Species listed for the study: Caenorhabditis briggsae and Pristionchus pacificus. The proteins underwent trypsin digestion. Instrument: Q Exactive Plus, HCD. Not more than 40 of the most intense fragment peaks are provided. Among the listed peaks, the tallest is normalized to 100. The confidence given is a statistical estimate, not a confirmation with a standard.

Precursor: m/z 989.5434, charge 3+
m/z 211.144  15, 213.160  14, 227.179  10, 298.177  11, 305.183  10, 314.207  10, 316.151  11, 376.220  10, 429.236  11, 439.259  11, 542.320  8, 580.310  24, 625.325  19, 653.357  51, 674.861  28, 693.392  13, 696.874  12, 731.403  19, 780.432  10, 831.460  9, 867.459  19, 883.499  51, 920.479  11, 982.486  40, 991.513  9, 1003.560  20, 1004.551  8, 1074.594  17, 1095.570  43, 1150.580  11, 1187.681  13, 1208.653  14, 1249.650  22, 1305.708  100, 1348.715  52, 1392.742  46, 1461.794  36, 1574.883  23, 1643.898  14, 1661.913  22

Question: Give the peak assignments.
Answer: internal PI at 211.144 | internal VL at 213.160 | internal LSP at 298.177 | y3 at 305.183 | internal LLS at 314.207 | b3 at 316.151 | y4 at 376.220 | b4 at 429.236 | internal PILD at 439.259 | b5 at 542.320 | y6 at 580.310 | b12 2+ at 625.325 | y13 2+ at 653.357 | b13 2+ at 674.861 | y7 at 693.392 | y14 2+ at 696.874 | b14 2+ at 731.403 | y8 at 780.432 | b16 2+ at 831.460 | y9 at 867.459 | y10 at 982.486 | y11 at 1095.570 | b11 at 1150.580 | y12 at 1208.653 | b12 at 1249.650 | y13 at 1305.708 | b13 at 1348.715 | y14 at 1392.742 | b14 at 1461.794 | b15 at 1574.883 | b16-H2O at 1643.898 | b16 at 1661.913

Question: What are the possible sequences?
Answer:
1. ISDILIDGGHEVVLLSPILDSSLGFAGTK: confident